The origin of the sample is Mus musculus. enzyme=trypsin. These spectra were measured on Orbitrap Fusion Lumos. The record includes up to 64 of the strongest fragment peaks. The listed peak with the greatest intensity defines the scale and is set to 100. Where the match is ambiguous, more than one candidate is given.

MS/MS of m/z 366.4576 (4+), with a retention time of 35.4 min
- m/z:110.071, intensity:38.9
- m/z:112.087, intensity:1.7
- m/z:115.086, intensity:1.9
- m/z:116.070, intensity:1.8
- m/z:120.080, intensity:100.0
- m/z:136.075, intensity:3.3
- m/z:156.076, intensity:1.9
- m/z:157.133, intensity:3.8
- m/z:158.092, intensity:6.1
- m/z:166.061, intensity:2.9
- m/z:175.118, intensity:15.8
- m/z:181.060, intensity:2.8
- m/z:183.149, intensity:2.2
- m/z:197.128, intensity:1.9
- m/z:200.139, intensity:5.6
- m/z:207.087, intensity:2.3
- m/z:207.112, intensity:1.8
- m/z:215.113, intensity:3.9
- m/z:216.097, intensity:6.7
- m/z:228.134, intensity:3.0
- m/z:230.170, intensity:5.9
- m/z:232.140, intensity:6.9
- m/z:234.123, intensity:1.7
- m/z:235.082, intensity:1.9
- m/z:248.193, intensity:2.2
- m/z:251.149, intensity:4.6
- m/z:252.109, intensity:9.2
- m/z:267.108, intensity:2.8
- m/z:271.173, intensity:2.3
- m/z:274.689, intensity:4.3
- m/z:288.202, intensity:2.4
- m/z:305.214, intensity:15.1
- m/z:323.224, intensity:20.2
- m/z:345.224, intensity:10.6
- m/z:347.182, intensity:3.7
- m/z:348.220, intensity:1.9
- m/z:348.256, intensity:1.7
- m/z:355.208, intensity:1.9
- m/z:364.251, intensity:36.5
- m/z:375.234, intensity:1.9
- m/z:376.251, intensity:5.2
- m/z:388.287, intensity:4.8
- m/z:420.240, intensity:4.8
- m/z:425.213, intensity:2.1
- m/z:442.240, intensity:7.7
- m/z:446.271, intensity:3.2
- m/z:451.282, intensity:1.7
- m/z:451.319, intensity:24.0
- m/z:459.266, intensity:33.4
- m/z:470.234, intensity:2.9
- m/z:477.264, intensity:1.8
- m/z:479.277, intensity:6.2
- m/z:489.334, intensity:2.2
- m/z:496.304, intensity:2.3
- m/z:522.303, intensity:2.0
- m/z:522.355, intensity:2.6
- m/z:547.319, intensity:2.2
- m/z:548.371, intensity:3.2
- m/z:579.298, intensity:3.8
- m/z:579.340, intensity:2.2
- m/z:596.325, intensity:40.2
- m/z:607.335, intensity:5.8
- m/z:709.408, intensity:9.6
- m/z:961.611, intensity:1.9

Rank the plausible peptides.
[TMTpro]-FSSQIHNLGR (confidence 0.99)

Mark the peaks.
110.07: immonium H, 112.09: immonium R-NH3, 120.08: immonium F, 158.09: y1-NH3, 175.12: y1, 200.14: int. NL-CO, 215.11: y2-NH3, 216.10: int. SQ, 228.13: int. NL, 232.14: y2, 251.15: int. IH, 252.11: int. HN, 305.21: intact tag, 345.22: y3, 355.21: y6²⁺, 442.24: y4-NH3, 459.27: y4, 579.30: y5-NH3, 596.33: y5, 607.34: b8-H2O²⁺, 709.41: y6

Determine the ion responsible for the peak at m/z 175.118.
That peak, m/z 175.118, is y1: the last residue (R), charge 1+.

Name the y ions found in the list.
y1, y2, y3, y4, y5 and y6.

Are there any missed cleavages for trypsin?
Zero.